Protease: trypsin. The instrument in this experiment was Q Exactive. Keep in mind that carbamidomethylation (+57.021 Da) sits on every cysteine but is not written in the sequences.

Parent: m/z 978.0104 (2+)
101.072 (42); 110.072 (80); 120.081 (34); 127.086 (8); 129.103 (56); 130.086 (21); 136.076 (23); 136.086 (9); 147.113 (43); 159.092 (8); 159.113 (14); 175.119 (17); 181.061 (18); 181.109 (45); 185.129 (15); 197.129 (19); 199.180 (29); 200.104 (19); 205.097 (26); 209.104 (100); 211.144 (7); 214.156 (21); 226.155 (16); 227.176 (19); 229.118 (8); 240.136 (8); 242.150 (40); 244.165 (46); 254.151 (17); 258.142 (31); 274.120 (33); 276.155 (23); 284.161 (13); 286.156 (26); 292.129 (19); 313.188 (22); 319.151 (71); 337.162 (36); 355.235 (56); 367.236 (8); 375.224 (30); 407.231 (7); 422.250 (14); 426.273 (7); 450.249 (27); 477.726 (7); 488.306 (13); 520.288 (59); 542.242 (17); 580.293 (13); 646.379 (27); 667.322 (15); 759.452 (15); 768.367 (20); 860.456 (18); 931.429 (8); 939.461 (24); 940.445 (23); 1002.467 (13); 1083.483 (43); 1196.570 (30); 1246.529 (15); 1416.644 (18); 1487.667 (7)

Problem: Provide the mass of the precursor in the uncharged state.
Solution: Take the m/z, subtract 1.00728, multiply what remains by 2, and you get 1954.006 Da.

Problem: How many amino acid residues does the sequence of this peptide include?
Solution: 17 residues in total.

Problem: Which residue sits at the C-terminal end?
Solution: K = lysine.

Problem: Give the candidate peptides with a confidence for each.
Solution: HAQIFNNEEILGTIVEK
Chance of being right: 0.99
Alternative assignments: nothing close

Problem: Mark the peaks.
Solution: 209.104 -> b2, 110.072 -> imm. H, 319.151 -> b3-18, 129.103 -> y1-18, 181.109 -> a2, 1083.483 -> b9, 147.113 -> y1, 101.072 -> imm. Q, 242.150 -> int(QI), 337.162 -> b3, 120.081 -> imm. F, 258.142 -> y2-18, 1196.570 -> b10, 375.224 -> y3, 199.180 -> int(IL-28), 646.379 -> y6, 450.249 -> b4, 276.155 -> y2, 313.188 -> int(AQI), 214.156 -> int(QI-28), 130.086 -> y1-17, 200.104 -> int(AQ), 227.176 -> int(IL), 542.242 -> b9^2+, 759.452 -> y7, 422.250 -> a4, 488.306 -> y4, 580.293 -> b5-17, 229.118 -> int(VE), 477.726 -> b8^2+

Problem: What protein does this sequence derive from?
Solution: Chromosome segregation protein Cse1 (NCU04104, Q1K6V2), residues 324 to 340.

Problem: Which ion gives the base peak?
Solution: The ion b2 gives the peak at m/z 209.104; it corresponds to the first 2 residues (HA), charge 1+.